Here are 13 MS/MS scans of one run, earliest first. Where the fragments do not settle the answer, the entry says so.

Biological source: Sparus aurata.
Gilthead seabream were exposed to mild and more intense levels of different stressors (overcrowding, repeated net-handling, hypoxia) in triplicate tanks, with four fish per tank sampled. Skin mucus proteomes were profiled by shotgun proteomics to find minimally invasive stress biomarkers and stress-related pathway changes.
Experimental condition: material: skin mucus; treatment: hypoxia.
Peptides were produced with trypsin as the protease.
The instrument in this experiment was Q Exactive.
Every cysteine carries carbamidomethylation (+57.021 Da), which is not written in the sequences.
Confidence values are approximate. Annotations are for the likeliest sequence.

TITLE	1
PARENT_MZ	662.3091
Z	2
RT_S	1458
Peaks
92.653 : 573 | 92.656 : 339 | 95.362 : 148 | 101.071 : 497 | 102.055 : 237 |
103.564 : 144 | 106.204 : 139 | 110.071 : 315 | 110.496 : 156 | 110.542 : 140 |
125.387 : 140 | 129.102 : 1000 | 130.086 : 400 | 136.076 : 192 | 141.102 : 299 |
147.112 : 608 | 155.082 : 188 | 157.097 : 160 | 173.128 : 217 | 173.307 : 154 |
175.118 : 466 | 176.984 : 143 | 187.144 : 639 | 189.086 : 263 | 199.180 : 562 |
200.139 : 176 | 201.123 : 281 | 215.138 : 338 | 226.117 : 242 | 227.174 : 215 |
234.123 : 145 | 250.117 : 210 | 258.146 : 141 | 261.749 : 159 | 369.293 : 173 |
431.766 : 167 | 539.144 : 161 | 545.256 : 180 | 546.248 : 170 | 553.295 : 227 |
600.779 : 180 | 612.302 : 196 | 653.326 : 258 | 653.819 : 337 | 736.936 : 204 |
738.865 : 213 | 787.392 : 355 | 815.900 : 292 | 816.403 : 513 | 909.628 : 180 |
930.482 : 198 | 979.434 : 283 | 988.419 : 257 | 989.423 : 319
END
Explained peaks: no assignments
Suggested sequence: none found

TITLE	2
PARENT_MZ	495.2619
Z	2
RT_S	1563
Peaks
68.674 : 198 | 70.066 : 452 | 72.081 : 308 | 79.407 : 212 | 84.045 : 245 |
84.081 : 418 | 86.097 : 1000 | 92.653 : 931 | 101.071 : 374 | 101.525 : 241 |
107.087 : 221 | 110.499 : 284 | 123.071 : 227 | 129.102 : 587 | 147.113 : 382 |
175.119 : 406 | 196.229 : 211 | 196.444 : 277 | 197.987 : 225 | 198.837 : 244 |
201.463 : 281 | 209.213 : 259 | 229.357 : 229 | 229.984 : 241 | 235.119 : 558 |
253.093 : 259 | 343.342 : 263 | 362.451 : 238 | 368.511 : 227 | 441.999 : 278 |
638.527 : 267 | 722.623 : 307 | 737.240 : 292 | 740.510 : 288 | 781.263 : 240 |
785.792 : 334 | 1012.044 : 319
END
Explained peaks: no assignments
Suggested sequence: unknown

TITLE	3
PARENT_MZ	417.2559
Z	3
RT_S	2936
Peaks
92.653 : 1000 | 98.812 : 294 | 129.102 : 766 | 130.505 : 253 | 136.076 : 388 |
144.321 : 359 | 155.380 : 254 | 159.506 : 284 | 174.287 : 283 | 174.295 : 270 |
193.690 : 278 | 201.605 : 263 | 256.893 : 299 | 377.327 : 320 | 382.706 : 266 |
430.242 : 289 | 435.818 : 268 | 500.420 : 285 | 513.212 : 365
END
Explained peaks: no assignments
Suggested sequence: unidentified

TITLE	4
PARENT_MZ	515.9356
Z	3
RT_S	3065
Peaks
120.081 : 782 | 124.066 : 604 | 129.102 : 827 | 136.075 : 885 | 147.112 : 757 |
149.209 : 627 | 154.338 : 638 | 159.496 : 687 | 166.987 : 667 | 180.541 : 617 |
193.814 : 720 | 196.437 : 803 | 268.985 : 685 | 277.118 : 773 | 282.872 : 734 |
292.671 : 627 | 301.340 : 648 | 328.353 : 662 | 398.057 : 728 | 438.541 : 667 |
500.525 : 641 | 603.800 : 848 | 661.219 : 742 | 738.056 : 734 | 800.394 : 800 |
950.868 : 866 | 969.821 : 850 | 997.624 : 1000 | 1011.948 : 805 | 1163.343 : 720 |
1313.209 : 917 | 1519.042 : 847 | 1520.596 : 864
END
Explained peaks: no assignments
Suggested sequence: not identified

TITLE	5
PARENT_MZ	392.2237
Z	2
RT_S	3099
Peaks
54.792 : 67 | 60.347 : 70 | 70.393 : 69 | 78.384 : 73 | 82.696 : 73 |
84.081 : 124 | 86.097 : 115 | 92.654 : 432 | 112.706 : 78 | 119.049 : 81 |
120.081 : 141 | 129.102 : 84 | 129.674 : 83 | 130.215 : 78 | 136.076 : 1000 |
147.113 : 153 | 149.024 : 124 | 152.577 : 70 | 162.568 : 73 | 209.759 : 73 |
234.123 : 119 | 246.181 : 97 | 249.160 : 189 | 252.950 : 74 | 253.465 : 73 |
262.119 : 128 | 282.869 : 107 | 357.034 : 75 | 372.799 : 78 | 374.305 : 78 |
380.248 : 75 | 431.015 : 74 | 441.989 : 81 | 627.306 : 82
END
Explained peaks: no assignments
Suggested sequence: no confident match

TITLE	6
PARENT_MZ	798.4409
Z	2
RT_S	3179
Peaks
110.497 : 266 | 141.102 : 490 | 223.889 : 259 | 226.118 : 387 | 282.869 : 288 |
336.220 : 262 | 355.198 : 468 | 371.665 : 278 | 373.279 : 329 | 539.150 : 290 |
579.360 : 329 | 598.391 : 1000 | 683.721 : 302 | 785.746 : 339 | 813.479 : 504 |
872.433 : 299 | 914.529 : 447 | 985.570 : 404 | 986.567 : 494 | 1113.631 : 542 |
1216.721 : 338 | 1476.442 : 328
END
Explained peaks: no assignments
Suggested sequence: not identified

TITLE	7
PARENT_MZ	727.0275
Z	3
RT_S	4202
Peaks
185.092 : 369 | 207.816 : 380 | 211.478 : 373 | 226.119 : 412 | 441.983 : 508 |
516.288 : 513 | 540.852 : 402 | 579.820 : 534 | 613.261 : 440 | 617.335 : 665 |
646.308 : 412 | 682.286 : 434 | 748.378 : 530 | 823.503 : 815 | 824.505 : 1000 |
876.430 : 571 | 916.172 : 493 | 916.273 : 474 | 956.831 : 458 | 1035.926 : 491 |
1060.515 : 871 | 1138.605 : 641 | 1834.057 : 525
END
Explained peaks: no assignments
Suggested sequence: no reliable match

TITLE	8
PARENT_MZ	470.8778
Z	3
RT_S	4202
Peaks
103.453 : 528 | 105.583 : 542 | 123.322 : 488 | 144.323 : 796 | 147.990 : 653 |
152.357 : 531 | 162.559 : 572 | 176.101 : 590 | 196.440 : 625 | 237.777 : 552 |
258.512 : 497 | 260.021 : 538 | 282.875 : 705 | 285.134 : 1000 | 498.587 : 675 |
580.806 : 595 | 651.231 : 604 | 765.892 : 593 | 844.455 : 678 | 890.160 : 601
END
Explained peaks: no assignments
Suggested sequence: none found

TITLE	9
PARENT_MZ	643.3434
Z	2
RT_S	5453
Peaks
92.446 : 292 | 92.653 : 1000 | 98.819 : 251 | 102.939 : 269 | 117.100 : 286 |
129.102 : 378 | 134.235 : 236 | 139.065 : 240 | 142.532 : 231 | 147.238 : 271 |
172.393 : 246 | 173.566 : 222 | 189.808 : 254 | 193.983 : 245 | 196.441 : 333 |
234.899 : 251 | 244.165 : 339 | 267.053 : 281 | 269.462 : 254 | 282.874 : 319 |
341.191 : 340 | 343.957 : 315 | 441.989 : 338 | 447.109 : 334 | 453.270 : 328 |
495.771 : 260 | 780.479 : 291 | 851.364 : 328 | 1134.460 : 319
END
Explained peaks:
* 129.102 = y1-H2O
* 244.165 = y2
Suggested sequence: KYPTCRHVPK
Certainty: possible, 55%
Other contenders: something else (possible, 45%)

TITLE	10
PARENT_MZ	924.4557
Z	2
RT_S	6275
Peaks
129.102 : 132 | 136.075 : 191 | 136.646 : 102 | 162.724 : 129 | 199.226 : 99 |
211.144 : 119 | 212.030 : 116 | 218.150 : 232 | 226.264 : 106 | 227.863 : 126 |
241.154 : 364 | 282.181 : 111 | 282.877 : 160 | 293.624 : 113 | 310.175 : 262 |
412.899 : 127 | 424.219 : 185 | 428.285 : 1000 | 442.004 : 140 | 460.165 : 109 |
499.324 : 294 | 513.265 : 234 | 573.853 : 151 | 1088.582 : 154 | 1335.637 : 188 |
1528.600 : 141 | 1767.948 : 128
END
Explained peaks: no assignments
Suggested sequence: none found

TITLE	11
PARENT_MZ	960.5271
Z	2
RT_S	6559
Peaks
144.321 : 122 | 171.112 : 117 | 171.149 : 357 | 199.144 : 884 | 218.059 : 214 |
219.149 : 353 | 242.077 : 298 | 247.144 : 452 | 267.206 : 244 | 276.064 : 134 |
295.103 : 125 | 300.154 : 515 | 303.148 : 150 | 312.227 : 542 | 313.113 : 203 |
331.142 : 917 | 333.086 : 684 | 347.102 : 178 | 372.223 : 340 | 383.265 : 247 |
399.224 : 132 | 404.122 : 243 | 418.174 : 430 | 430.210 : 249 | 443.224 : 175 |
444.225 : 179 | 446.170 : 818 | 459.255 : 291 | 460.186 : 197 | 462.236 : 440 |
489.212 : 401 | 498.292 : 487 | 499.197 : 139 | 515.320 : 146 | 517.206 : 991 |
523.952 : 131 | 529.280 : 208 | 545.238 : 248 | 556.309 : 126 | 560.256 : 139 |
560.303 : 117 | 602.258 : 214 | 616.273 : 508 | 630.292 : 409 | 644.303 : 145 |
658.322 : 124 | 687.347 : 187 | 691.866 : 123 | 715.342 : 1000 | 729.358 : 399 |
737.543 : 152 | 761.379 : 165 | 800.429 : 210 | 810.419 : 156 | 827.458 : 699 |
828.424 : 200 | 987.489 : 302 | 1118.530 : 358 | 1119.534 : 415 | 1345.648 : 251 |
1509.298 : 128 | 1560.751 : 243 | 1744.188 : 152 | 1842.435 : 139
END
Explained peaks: no assignments
Suggested sequence: unassigned
Part of the spectrum fits: FVLSGANIMCPGLTSPGAK, 2+, precursor 960.49. Ions: b2 247.144, y4 372.223, y5 459.255, y6 560.303, y9 827.458, y10 987.489, y11 1118.530, y16 1560.751

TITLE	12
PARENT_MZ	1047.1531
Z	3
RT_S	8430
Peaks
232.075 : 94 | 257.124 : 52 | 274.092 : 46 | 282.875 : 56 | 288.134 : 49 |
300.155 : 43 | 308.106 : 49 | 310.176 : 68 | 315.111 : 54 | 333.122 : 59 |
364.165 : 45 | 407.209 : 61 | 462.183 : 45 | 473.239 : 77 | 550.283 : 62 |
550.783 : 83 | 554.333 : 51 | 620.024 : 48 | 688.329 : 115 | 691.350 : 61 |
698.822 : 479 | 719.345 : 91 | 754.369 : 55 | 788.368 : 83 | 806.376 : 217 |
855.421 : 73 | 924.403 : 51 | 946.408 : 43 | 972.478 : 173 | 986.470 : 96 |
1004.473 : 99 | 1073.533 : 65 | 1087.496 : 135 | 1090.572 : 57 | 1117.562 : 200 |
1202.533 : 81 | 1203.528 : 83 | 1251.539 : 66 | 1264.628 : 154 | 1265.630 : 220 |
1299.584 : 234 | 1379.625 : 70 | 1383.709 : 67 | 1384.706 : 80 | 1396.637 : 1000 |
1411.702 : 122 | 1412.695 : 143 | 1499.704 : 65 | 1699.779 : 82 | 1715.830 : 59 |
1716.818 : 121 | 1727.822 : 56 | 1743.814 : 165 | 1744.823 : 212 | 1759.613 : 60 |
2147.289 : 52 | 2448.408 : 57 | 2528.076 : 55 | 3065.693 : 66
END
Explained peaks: no assignments
Suggested sequence: unidentified

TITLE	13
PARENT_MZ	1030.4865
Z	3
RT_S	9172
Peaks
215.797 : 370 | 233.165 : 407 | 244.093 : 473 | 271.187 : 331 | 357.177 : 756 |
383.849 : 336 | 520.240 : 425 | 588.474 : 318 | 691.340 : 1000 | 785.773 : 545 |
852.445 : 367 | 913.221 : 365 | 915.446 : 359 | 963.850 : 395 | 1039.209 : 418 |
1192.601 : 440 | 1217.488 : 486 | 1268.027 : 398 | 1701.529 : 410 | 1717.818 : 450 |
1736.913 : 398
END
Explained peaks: no assignments
Suggested sequence: no reliable match